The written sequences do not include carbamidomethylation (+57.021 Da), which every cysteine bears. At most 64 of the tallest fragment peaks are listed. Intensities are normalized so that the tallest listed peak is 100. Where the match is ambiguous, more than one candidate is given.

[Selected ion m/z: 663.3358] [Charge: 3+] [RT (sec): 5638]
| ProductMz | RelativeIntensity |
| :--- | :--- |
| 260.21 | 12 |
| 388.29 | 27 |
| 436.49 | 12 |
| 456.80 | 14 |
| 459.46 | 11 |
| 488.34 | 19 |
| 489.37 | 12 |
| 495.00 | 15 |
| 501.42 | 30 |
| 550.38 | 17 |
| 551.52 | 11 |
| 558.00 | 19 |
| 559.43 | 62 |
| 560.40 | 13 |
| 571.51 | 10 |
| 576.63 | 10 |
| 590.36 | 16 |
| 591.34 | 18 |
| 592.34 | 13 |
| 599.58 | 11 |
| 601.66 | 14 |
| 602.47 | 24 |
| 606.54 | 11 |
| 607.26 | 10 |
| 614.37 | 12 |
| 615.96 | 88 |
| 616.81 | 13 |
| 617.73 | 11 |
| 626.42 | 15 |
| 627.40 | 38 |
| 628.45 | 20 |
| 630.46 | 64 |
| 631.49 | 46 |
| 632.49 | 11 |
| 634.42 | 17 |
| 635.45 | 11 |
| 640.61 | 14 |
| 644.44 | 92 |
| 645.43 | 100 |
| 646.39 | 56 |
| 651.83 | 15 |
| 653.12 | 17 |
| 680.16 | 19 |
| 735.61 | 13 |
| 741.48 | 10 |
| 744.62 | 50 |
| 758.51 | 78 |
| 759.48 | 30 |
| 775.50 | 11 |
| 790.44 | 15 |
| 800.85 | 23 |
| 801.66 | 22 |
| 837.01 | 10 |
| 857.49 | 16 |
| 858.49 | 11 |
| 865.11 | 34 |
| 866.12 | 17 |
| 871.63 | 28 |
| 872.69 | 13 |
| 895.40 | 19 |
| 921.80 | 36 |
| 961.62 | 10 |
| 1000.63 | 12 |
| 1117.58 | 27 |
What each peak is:
* 260.21 = y2 +LK
* 388.29 = y3 +Q
* 501.42 = y4 +I
* 630.46 = y5 +E
* 758.51 = y6 +Q
* 871.63 = y7 +I
* 436.49 = y7²⁺
* 1000.63 = y8 +E
* 857.49 = b7
* 495.00 = b8²⁺ +M
* 1117.58 = b9 +E
* 559.43 = b9²⁺
* 615.96 = b10²⁺ +I
* 680.16 = b11²⁺ +Q
* 744.62 = b12²⁺ +E
* 800.85 = b13²⁺ +I
* 865.11 = b14²⁺ +Q
* 921.80 = b15²⁺ +L
* 741.48 = y6-NH3
* 550.38 = b9-H2O²⁺
* 858.49 = b7+i
* 872.69 = y7+i
Candidate: [+27.9949]-AQKDEEKMEIQEIQLK (confidence 0.60); or AQKDEEK[+27.9949]MEIQEIQLK (confidence 0.25); or AQK[+27.9949]DEEKMEIQEIQLK (confidence 0.05)
Protein: Tropomyosin alpha-1 chain (TPM1, P09493) | Residues: 134-149 | Organism: Homo sapiens | Neutral mass: 1986.986 Da

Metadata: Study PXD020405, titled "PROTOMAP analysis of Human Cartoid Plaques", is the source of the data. The origin of the sample is Homo sapiens. Sample conditions: material: carotid atherosclerotic plaque tissue; clinical group: carotid atherosclerosis; method: SDS-PAGE in-gel tryptic digest, label-free LC-MS/MS; fraction: gel band 14. Proteins were cut into peptides with trypsin. The spectra were recorded with CID fragmentation. Expect fragment mass errors of up to 0.5 m/z.